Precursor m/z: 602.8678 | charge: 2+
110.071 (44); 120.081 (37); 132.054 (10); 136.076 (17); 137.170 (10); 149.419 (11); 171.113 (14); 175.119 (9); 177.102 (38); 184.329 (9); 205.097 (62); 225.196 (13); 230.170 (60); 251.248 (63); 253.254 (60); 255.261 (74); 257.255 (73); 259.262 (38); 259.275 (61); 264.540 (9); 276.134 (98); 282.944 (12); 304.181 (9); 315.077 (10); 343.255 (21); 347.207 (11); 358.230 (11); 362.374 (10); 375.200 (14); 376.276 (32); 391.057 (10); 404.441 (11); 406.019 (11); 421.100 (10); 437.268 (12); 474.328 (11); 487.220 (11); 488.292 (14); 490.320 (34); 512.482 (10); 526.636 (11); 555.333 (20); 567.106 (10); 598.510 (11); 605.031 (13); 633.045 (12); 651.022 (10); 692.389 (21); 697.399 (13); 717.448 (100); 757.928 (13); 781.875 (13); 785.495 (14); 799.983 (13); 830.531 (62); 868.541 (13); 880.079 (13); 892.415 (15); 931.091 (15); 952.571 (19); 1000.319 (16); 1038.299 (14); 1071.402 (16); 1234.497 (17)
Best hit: GFAVIINNK(+229.16)
Probability correct: 0.99
Close rivals: none in contention
Mods: a TMT 6/10/11-plex tag on K9 | Formula: C53[13C]4H94N13[15N]O14 | Share of listed intensity explained: 37% | Cleavages seen: 6 of 8 | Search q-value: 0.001 | Source protein: Caspase 7 (MGAL_10B020689, A0A8B6CB06) | Position in protein: 59-67 | Organism: Mytilus galloprovincialis | Order not fixed by the main ion series: G1-F2, I6-N7
Assigned peaks: y1 (376.276), y2 (490.320), y4 (717.448), y5 (830.531), b2 (205.097), b3 (276.134), b4 (375.200), b5 (488.292), b7-H2O (697.399), a2 (177.102), a4 (347.207), Imm-F (120.081), tag ion (230.170)

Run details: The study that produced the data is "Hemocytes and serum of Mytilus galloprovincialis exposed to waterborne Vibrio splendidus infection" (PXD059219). Organism(s): Mytilus galloprovincialis. Proteolysis: trypsin. The instrument was LTQ Orbitrap Elite.